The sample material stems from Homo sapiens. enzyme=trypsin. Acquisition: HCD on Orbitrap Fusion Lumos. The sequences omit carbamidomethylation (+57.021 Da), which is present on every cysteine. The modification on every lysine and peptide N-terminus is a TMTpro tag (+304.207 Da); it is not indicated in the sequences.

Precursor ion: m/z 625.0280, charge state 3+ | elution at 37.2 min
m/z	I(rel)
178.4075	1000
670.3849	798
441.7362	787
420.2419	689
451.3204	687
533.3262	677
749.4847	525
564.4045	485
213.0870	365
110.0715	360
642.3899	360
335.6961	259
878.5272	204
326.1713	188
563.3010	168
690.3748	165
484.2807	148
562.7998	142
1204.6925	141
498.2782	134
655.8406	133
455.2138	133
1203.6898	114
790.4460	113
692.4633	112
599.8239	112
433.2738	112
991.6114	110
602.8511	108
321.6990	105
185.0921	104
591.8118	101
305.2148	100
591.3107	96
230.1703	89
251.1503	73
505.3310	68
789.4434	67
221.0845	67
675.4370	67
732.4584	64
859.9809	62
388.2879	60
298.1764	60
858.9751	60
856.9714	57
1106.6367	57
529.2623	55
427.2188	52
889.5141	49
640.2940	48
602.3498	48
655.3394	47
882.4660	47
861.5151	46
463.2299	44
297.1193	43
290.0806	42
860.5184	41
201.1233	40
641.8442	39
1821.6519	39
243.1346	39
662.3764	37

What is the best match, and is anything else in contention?
DLHPDLEGQLK (high, 99%)

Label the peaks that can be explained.
  670.3849 b3
  441.7362 b5²⁺
  420.2419 b1
  451.3204 y1
  533.3262 b2
  749.4847 y4
  564.4045 y2
  213.0870 PD internal
  110.0715 Imm-H
  642.3899 a3
  335.6961 b3²⁺
  878.5272 y5
  326.1713 PDL internal
  563.3010 b7²⁺ M+1
  562.7998 b7²⁺
  1204.6925 y8 M+1
  498.2782 b6²⁺
  455.2138 PDLE internal
  1203.6898 y8
  692.4633 y3
  991.6114 y6
  185.0921 PD-CO internal
  591.8118 b8²⁺ M+1
  305.2148 tag ion
  591.3107 b8²⁺
  251.1503 LH internal
  505.3310 a2
  675.4370 y3-NH3
  732.4584 y4-NH3
  1106.6367 y7
  640.2940 PDLEGQ internal
  602.3498 y8²⁺
  655.3394 b9²⁺
  882.4660 b5
  463.2299 LHPD internal
  860.5184 y5-H2O
  243.1346 LE internal

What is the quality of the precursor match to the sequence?
From the calculated m/z, 625.0273, an error of +1.0 ppm follows.

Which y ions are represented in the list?
y1, y2, y3, y4, y5, y6, y7 and y8.

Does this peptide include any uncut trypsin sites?
No missed cleavages.